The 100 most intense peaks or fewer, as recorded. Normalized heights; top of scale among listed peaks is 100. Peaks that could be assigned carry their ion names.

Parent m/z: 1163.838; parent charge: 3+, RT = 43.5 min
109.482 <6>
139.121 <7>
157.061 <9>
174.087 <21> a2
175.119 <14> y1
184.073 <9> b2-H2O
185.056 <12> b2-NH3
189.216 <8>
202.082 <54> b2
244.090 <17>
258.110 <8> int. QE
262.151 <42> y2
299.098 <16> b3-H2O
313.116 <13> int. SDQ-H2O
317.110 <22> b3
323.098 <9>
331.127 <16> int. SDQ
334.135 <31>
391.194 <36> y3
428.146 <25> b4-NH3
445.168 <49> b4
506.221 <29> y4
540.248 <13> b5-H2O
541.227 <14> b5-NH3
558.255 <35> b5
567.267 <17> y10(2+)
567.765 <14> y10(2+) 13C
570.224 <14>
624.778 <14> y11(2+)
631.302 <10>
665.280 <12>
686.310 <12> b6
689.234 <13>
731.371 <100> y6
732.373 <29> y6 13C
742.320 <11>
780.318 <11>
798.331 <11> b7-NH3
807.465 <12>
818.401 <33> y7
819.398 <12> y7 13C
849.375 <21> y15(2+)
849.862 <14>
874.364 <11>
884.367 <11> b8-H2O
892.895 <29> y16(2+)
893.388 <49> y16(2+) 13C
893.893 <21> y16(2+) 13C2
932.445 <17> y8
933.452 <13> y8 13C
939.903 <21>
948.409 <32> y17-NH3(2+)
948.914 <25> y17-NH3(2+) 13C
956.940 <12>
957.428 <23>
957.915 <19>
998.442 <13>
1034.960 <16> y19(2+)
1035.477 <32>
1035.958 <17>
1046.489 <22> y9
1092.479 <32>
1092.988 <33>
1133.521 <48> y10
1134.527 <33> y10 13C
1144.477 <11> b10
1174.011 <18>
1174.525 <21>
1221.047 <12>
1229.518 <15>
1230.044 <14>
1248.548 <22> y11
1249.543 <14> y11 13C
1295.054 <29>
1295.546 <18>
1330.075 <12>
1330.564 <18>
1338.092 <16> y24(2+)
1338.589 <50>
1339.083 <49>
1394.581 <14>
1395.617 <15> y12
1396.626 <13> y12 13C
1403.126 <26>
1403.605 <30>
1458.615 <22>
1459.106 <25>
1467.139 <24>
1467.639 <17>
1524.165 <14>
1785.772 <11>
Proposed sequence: NSDQLQESNQYNGVQSTNSFDSNNSPKDESR (0.99)
Calculated mass: 3488.4949 Da; Bonds covered: 21 of 30; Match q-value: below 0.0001; Organism: Pisum sativum; Measured neutral mass: 3488.492 Da; Order taken from the database: N1-S2, S8-Q10, Y11-N12, G13-Q15, T17-S19, P26-K27

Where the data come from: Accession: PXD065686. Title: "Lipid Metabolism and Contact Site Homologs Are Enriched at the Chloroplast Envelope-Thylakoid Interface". The sample was obtained from Lathyrus oleraceus. Conditions of this sample: material: chloroplast membrane fraction; extract: sucrose gradient membrane fraction, in-gel tryptic digest. Protein digestion was performed with trypsin. Acquired on Orbitrap Eclipse.